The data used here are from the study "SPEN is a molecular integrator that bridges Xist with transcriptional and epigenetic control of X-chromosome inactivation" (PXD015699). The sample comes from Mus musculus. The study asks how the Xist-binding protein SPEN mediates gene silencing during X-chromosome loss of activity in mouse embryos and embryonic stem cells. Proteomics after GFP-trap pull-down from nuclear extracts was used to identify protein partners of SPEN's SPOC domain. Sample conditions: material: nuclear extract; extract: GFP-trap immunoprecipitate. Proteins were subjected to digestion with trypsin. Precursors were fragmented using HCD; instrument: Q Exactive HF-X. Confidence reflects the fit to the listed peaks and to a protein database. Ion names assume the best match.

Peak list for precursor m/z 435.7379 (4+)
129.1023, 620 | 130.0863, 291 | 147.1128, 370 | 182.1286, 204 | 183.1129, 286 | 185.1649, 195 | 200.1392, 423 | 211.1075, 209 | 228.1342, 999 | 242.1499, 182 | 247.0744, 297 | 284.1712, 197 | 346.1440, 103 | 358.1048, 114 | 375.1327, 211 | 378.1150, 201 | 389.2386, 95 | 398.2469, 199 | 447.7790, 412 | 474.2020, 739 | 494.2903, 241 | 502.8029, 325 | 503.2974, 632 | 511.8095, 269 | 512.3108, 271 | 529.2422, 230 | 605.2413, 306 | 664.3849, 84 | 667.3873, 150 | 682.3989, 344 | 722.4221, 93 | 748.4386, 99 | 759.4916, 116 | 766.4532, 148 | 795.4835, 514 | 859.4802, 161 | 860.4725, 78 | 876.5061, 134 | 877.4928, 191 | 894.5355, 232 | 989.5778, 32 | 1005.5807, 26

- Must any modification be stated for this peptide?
  No modification to report.

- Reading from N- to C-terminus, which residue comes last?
  Lysine, symbol K.

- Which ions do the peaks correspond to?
  y1-H2O 129.1023, y1-NH3 130.0863, y1 147.1128, a2 200.1392, b2-NH3 211.1075, b2 228.1342, int(LQ) 242.1499, int(MD) 247.0744, y2 284.1712, int(QMD) 375.1327, int(MDM) 378.1150, y6-H2O^2 389.2386, y6^2 398.2469, y7^2 447.7790, b4 474.2020, y8-H2O^2 502.8029, y8-NH3^2 503.2974, y8^2 511.8095, y8^2 M+1 512.3108, b5 605.2413, y5-H2O 664.3849, y5 682.3989, y6 795.4835, y8-NH3 1005.5807

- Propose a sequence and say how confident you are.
  * VQMDMLQVLLREHK, 99%

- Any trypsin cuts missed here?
  The peptide has 1, after R11.